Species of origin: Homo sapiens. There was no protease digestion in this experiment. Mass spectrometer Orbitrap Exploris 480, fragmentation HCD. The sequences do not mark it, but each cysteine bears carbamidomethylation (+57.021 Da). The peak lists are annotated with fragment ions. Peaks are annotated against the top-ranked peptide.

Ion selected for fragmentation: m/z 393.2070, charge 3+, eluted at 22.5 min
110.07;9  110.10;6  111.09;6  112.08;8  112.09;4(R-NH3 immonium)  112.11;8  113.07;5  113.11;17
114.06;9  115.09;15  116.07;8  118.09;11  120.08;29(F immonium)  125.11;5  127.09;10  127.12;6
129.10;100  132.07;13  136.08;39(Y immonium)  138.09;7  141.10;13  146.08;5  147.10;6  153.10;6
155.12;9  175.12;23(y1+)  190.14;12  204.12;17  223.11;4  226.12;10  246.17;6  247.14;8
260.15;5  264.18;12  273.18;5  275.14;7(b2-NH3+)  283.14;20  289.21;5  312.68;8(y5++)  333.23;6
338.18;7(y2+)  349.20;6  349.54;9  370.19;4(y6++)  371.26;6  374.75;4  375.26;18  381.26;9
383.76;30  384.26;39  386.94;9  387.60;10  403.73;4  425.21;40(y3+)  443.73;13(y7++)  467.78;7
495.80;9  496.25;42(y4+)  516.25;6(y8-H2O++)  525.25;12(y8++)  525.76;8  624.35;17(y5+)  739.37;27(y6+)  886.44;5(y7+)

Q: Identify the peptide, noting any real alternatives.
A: KYFDKASYR, 99%

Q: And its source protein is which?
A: Transketolase (TKT, P29401), residues 140 to 148.

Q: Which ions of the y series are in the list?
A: y1, y2, y3, y4, y5, y6, y7 and y8.

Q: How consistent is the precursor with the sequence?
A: m/z calculated: 393.2049. Resulting error: +5.4 ppm.